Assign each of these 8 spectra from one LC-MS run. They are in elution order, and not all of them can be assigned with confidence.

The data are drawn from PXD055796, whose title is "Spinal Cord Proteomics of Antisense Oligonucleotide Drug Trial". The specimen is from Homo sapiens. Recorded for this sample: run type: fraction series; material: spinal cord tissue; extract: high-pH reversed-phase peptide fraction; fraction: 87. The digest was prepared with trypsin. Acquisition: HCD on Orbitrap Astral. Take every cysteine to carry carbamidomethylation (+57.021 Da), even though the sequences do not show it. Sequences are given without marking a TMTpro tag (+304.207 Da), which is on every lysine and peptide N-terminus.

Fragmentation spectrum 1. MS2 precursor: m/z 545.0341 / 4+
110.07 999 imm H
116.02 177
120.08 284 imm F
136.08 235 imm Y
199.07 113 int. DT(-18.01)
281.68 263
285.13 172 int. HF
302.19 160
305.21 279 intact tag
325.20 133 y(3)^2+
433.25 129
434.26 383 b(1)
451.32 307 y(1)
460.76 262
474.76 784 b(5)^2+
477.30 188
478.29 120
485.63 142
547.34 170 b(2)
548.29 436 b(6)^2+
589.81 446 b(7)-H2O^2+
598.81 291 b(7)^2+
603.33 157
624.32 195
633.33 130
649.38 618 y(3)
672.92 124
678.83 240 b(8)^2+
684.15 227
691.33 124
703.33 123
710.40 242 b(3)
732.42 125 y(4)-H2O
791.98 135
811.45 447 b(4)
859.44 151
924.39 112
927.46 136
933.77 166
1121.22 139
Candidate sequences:
#1 EIYTHFTCATDT(-18.01)K [0.55]
#2 EIYTHFTCATD(-18.01)TK [0.35]
#3 none of these [0.10]
The peaks do not settle the modification site.

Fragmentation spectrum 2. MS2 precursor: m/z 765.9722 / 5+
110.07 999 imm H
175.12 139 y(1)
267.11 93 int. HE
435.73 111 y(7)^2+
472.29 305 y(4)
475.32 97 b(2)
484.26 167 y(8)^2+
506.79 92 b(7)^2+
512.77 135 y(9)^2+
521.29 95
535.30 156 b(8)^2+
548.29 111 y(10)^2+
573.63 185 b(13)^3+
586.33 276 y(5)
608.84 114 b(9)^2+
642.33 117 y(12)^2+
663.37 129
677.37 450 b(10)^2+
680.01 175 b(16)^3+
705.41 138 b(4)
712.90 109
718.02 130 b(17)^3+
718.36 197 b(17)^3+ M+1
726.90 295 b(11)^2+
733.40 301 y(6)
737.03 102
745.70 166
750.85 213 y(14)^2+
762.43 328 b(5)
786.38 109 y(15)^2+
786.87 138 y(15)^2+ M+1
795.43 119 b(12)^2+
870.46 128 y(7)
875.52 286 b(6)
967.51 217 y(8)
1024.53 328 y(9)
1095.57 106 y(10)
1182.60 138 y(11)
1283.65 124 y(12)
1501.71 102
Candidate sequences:
#1 GLTEGLHGFHVHEFGDNTAGCTSAGPHFNPLSR selected as M+2 [0.99]

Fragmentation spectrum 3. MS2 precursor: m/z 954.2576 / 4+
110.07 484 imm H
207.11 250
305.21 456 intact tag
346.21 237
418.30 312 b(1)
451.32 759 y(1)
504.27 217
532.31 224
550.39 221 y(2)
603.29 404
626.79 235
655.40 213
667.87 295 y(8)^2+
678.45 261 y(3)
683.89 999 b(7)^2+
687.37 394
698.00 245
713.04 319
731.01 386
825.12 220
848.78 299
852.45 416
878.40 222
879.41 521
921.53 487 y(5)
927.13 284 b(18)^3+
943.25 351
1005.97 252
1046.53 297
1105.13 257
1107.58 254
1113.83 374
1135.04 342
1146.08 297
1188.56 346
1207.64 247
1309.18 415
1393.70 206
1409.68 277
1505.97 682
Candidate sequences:
#1 LATDKNDPHLCDFIETHYLNEQVK selected as M+1 [0.90]

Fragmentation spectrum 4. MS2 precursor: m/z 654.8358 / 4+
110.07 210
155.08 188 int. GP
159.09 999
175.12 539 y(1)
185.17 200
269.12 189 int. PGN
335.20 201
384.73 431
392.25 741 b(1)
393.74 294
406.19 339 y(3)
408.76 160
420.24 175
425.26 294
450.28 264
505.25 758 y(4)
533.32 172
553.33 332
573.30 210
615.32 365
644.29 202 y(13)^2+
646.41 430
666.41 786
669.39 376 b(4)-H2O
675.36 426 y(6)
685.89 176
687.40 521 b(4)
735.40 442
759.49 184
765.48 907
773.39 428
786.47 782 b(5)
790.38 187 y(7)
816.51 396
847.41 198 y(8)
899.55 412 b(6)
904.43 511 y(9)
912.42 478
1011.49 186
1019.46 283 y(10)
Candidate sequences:
#1 SPPTVLVICGPGNN(+0.98)GGDGLVCAR selected as M+1 [0.90]

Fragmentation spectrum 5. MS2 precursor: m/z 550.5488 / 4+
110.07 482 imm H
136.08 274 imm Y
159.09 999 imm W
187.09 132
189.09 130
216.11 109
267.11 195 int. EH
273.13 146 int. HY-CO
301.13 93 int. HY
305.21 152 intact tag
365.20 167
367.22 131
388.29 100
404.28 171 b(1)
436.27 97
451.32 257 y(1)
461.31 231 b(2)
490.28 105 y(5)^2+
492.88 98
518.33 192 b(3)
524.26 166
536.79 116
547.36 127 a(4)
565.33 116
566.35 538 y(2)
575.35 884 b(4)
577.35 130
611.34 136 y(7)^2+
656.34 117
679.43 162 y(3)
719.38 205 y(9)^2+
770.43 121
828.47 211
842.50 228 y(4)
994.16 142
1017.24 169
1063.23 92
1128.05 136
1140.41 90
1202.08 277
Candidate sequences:
#1 VGGGWDTLEHYLDK selected as M+1 [0.99]

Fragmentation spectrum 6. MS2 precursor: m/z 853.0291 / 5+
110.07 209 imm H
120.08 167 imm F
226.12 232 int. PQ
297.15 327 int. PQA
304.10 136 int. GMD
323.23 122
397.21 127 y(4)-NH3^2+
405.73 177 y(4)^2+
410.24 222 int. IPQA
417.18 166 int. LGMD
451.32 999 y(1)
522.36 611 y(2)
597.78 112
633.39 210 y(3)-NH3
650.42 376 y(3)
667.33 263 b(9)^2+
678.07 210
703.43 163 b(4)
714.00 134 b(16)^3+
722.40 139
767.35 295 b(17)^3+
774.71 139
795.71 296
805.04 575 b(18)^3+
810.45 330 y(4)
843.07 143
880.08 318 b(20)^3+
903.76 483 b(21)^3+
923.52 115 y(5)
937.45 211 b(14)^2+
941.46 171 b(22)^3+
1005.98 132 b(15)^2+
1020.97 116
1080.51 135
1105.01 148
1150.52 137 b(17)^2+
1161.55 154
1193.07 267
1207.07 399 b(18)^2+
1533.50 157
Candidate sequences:
#1 AIVDCGFEHPSEVQHECIPQAILGMDVLCQAK selected as M+1 [0.90]

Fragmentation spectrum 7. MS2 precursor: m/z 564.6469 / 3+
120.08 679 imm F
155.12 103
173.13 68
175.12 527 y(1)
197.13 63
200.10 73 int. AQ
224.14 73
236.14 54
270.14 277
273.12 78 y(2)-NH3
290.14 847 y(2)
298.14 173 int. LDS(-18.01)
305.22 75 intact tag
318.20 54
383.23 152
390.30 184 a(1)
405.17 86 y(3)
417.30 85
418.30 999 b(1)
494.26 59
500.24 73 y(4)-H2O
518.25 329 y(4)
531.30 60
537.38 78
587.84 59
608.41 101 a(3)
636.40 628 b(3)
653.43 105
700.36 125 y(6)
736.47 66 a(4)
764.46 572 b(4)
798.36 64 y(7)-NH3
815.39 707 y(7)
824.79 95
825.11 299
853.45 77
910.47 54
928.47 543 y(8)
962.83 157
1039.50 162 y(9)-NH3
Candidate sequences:
#1 IFAQLDS(-18.01)IIDDR [0.85]
#2 none of these [0.15]

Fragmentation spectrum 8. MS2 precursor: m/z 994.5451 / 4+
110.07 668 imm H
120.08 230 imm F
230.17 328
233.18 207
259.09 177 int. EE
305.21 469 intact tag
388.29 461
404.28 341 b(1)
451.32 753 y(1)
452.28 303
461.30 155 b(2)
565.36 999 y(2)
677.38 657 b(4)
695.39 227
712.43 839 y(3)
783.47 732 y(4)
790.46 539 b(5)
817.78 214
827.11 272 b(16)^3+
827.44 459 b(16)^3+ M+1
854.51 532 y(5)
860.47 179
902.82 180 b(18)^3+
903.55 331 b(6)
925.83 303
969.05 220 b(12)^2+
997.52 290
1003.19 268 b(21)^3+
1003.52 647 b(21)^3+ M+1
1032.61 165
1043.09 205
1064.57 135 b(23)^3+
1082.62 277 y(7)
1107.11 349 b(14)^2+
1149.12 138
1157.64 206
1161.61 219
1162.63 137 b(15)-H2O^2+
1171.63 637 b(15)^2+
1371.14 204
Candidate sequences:
#1 VGTDLLEEEITKFEEHVQSVDIAAFNK selected as M+1 [0.99]